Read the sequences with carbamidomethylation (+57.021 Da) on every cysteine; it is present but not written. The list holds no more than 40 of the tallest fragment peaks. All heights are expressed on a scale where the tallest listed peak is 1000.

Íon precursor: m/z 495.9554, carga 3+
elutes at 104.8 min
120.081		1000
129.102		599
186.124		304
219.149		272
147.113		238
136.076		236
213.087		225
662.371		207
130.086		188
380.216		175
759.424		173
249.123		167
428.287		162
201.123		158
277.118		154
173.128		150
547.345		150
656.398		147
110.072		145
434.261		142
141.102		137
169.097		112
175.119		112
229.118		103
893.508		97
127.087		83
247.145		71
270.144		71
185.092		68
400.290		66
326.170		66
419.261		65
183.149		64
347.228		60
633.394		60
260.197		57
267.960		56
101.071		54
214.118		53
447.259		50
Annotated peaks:
- 147.113: y1
- 260.197: y2
- 347.228: y3
- 434.261: y4
- 547.345: y5
- 662.371: y6
- 759.424: y7
- 380.216: y7^2
- 428.287: b4
- 656.398: b6
- 129.102: y1-18
- 130.086: y1-17
- 400.290: a4
- 326.170: int. PDI
Proposed sequence: KVSIIDAPDISSLK, 99%
Molecular formula: C66H116N16O22; Backbone bonds with an ion: 9 of 13; Order not shown by the fragments: K1-I4, I5-D6

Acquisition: This one is from Homo sapiens. Sample details: material: peripheral blood mononuclear cells; treatment: inflammatory stimulation plus dexamethasone; extract: nuclear proteins; method: Q Exactive LC-MS/MS. enzyme=trypsin. Method used for fragmentation: HCD.